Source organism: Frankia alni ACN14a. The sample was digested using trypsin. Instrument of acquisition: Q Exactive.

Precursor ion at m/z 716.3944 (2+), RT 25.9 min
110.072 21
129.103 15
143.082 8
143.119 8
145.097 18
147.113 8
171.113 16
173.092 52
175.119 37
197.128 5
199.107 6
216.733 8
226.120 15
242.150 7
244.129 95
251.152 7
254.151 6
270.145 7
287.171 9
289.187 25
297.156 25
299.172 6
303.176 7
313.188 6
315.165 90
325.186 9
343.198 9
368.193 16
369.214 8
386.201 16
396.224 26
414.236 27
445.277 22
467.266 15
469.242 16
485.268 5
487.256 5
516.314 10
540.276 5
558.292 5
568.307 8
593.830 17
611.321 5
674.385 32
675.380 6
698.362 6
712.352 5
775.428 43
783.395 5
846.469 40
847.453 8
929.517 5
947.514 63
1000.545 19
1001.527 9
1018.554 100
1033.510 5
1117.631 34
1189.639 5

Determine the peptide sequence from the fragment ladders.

The precursor at m/z 716.3944 with charge 2+ has a neutral mass of 1430.774 Da.

y-ion ladder, read starting at the C-terminus, from H2O plus a proton (19.018):
y1 147.113: +128.095 = K
y3 289.187: +142.074 = a gap consistent with A + A
y ion 445.277: +156.090 = possibly R, or G + V
y ion 516.314: +71.037 = A
y ion 674.385: +158.071 = possibly A + S, or G + T
y ion 775.428: +101.043 = T
y ion 846.469: +71.041 = A
y ion 947.514: +101.045 = T
y ion 1018.554: +71.040 = A
y ion 1117.631: +99.077 = V
What is left from the last y ion to MH+: 314.15 = possibly Q + W

Here is the b series, read from the N-terminus and starting from a proton (1.007):
b2 173.092: +172.085 = possibly A + T
b3 244.129: +71.037 = A
b4 315.165: +71.036 = A
b5 414.236: +99.071 = V
b6 485.268: +71.032 = A

Result: [gap 172.085]AAVATAT[gap 158.071]A[gap 156.090][gap 142.074]K, incomplete where a mass is shown.

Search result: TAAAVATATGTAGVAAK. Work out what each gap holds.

TA weighs 172.085, for the gap of 172.085.
GT weighs 158.069, for the gap of 158.071.
GV weighs 156.090, for the gap of 156.090.
AA weighs 142.074, for the gap of 142.074.
Peptide mass: 1430.773 Da (calculated).

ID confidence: 99%
Fragment assignments: 1018.554 = y12 | 244.129 = b3 | 315.165 = b4 | 947.514 = y11 | 173.092 = b2 | 775.428 = y9 | 846.469 = y10 | 1117.631 = y13 | 674.385 = y8 | 414.236 = b5 | 396.224 = b5-H2O | 289.187 = y3 | 297.156 = b4-H2O | 445.277 = y5 | 1000.545 = y12-H2O | 145.097 = a2 | 171.113 = int AV | 129.103 = y1-H2O | 226.120 = b3-H2O | 467.266 = b6-H2O | 516.314 = y6 | 343.198 = int AVAT | 1001.527 = y12-NH3 | 287.171 = a4 | 147.113 = y1 | 568.307 = b7-H2O | 143.119 = int AV-CO | 143.082 = int AA | 242.150 = int AAV | 313.188 = int AAAV | 299.172 = int AGVA | 485.268 = b6